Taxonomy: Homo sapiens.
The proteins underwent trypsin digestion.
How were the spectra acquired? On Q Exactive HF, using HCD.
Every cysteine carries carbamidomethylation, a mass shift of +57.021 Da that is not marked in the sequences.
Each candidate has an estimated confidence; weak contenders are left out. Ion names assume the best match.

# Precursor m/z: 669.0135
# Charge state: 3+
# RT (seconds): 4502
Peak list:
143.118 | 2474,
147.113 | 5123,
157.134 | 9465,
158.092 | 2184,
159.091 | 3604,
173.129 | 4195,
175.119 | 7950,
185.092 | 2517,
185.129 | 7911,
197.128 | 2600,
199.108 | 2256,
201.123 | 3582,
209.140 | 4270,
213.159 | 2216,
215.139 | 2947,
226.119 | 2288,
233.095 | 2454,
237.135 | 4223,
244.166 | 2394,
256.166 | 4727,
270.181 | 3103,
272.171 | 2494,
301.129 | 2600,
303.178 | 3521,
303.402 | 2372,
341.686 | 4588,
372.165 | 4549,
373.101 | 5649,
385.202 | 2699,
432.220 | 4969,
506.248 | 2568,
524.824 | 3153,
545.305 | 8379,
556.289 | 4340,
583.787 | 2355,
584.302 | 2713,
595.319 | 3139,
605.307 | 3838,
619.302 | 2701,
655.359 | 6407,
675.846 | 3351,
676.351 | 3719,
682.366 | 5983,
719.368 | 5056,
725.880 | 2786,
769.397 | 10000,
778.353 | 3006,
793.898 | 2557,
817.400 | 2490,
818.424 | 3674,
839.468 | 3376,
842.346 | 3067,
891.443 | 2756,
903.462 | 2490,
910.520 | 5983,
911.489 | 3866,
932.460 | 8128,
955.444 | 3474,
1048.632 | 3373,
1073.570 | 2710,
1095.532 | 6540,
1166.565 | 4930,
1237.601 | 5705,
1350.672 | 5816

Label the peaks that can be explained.
175.119,y1
303.178,y3
432.220,y4
545.305,y5
682.366,y6
341.686,y6^2+
769.397,y7
385.202,y7^2+
932.460,y8
1095.532,y9
1166.565,y10
583.787,y10^2+
1237.601,y11
619.302,y11^2+
1350.672,y12
675.846,y12^2+
793.898,y14^2+
185.129,b2
256.166,b3
556.289,b5
655.359,b6
910.520,b9
1073.570,b10
158.092,y1-17
157.134,a2
209.140,internal HV-28
213.159,internal VL
237.135,internal HV
301.129,internal YH
372.165,internal AYH
676.351,y12^2+ 13C

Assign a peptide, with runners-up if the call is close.
AIAYHVLAAYYSHLEGAR (confident, 99%)